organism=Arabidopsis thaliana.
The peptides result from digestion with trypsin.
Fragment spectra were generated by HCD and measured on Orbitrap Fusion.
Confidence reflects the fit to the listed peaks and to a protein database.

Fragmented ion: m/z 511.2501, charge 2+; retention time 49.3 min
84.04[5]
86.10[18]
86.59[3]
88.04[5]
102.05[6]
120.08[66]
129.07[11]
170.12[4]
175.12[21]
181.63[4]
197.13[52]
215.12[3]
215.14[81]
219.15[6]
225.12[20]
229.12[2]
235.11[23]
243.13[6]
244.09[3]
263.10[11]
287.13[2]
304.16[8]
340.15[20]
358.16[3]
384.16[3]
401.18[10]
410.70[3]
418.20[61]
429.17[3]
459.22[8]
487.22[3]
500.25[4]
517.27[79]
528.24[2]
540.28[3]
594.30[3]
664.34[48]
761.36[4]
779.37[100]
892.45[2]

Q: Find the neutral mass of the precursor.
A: Applying (m/z − 1.00728) × 2 yields 1020.486 Da.

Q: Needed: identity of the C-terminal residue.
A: Arginine (R).

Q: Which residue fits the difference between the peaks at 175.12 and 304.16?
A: A residue mass of 129.04, that of glutamate (E), matches the observed gap of 129.04.

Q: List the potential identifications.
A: {"EIDFVNER": "almost certain"}

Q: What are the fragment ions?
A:
84.04,Imm-E-H2O
86.10,Imm-L/I
88.04,Imm-D
102.05,a1+
120.08,Imm-F
175.12,y1+
215.14,a2+
225.12,b2-H2O+
229.12,ID internal
235.11,DF-CO internal
243.13,b2+
244.09,NE internal
263.10,DF internal
287.13,y2-NH3+
304.16,y2+
340.15,b3-H2O+
358.16,b3+
401.18,y3-NH3+
418.20,y3+
487.22,b4-H2O+
500.25,y4-NH3+
517.27,y4+
664.34,y5+
761.36,y6-H2O+
779.37,y6+
892.45,y7+

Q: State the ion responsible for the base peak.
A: The peak at m/z 779.37 comes from y6+, that is, the last 6 residues (DFVNER), charge 1+.

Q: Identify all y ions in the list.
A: y1, y2, y3, y4, y5, y6 and y7.

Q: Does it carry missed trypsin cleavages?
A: Zero missed sites.

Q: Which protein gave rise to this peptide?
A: Protein SUPPRESSOR OF QUENCHING 1, chloroplastic (SOQ1, Q8VZ10), residues 649 to 656 (other genes whose proteins hold it: 4).